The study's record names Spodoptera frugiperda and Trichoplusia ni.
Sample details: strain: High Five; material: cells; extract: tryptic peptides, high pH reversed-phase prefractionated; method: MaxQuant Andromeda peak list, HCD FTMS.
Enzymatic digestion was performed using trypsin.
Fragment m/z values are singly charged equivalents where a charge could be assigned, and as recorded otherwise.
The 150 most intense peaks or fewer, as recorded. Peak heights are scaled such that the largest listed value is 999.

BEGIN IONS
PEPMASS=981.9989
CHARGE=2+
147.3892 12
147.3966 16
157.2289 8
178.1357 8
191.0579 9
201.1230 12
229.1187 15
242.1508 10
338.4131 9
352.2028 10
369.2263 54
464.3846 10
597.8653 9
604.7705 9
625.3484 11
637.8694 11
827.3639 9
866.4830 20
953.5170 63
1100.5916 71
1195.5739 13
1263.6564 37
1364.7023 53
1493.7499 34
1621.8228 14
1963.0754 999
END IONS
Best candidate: EVIQETYFSGALQQPPR
Certainty: confident
PTMs: none; Elemental formula: C88H135N23O28; Calculated mass: 1961.9847 Da; Backbone bonds with an ion: 10 of 16; Protein: Triple functional domain protein isoform X1 (LOC113504138, A0A7E5WN24); Species: Trichoplusia ni; Measured neutral mass: 1961.983 Da; Order not shown by the fragments: E1-V2, G10-L12, P15-R17
Ion assignments: 369.2263: y3, 625.3484: y5, 866.4830: y8, 953.5170: y9, 1100.5916: y10, 1263.6564: y11, 1364.7023: y12, 1493.7499: y13, 1621.8228: y14, 229.1187: b2, 352.2028: y3-NH3, 201.1230: a2, 242.1508: internal GAL